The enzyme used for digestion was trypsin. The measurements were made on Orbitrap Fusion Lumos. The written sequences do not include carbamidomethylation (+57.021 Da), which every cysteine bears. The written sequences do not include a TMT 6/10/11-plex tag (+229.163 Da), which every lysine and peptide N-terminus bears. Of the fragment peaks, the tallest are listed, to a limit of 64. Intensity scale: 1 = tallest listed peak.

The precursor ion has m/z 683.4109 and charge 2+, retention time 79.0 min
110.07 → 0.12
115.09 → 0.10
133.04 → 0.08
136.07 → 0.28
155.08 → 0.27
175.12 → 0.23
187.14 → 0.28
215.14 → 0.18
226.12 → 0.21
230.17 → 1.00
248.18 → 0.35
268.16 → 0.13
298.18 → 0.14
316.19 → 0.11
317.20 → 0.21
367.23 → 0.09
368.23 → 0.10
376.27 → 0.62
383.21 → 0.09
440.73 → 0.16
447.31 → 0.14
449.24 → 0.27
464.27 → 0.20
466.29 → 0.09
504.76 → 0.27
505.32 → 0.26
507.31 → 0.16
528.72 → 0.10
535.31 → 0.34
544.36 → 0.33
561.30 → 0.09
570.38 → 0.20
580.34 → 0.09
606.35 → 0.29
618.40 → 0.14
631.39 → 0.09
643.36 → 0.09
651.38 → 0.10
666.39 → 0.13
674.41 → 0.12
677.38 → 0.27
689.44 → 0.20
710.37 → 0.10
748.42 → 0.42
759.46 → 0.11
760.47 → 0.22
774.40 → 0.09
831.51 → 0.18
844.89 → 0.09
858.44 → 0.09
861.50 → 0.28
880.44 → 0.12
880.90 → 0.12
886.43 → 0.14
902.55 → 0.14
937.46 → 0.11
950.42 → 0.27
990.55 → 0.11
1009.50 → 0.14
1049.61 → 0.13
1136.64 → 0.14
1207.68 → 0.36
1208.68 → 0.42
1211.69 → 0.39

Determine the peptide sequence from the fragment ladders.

Precursor record: m/z 683.4109 | charge 2+ | neutral mass 1364.807 Da.

The y ladder begins at 19.018 (water plus a proton) and is read from the C-terminus:
y1 376.27: +357.25 = K(+229.16)
y2 505.32: +129.05 = E
y3 618.40: +113.08 = L/I
y4 689.44: +71.04 = A
y5 760.47: +71.03 = A
y6 831.51: +71.04 = A
y7 902.55: +71.04 = A
y8 1049.61: +147.06 = F
Between the last y ion and the whole peptide (MH+): 316.20 = S with the terminal +229.16

The b-ion series, read from the N-terminus, with a start of 1.007 (one proton):
b1 317.20: +316.19 = S with the terminal +229.16
b2 464.27: +147.07 = F
b3 535.31: +71.04 = A
b4 606.35: +71.04 = A
b5 677.38: +71.03 = A
b6 748.42: +71.04 = A
b7 861.50: +113.08 = L/I
b8 990.55: +129.05 = E
Delta (MH+ - H2O - last b): 357.25 = K(+229.16)

The peptide assignment is SFAAAAIEK, for which the calculated mass is 1364.807 Da. Caveat: nothing in these steps tells L from I.

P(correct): 99%
Explained peaks:
230.17	whole tag
317.20	b1
376.27	y1
464.27	b2
505.32	y2
507.31	a3
535.31	b3
606.35	b4
618.40	y3
674.41	parent-H2O++
677.38	b5
689.44	y4
748.42	b6
760.47	y5
831.51	y6
861.50	b7
902.55	y7
990.55	b8
1049.61	y8